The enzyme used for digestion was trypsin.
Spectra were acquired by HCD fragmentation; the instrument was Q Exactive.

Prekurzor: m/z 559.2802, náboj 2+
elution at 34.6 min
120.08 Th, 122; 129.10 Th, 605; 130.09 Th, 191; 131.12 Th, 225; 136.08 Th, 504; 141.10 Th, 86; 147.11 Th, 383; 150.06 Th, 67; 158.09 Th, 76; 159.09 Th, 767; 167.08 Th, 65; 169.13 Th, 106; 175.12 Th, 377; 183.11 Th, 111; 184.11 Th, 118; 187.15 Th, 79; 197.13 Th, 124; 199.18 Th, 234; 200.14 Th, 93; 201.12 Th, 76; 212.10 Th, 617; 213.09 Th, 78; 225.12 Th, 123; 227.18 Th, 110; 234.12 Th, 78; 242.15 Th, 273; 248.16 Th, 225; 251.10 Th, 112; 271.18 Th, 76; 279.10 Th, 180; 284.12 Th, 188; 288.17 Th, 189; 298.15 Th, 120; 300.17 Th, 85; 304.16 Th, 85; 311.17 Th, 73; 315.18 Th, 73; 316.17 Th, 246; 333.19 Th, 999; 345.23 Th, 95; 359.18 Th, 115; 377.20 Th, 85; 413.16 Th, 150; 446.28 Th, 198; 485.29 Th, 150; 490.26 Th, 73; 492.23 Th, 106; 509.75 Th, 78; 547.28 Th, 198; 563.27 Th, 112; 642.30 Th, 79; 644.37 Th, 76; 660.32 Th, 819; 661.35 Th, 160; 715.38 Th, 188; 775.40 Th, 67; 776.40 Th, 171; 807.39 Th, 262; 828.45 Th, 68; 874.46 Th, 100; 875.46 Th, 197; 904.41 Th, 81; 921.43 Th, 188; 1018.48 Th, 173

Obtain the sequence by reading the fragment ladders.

Precursor m/z = 559.2802, charge = 2+, neutral mass = 1116.546 Da.

y series | from C-terminus | start H2O + H+ (19.018):
y1 147.11: +128.09 = K
y2 248.16: +101.05 = T
y3 377.20: +129.04 = E
y4 492.23: +115.03 = D
y5 563.27: +71.04 = A
y6 660.32: +97.05 = P
y7 807.39: +147.07 = F
y8 921.43: +114.04 = N
y9 1018.48: +97.05 = P
MH+ exceeds the last y ion by 99.07, corresponding to V

The b series goes from the N-terminus, and its starting value is a proton (1.007):
b2 197.13: +196.12 = a gap, perhaps P + V
b3 311.17: +114.04 = N

The matching sequence is VPNFPADETK, which has a calculated mass of 1116.545 Da.

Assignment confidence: confident, 99%
Fragment matches:
immonium F 120.08
y1-H2O 129.10
y1-NH3 130.09
y1 147.11
a2 169.13
b2 197.13
y2 248.16
internal PAD 284.12
b3 311.17
internal FPA 316.17
y3 377.20
y4 492.23
y9^2 509.75
y5 563.27
y6-H2O 642.30
y6 660.32
y7 807.39
y8-NH3 904.41
y8 921.43
y9 1018.48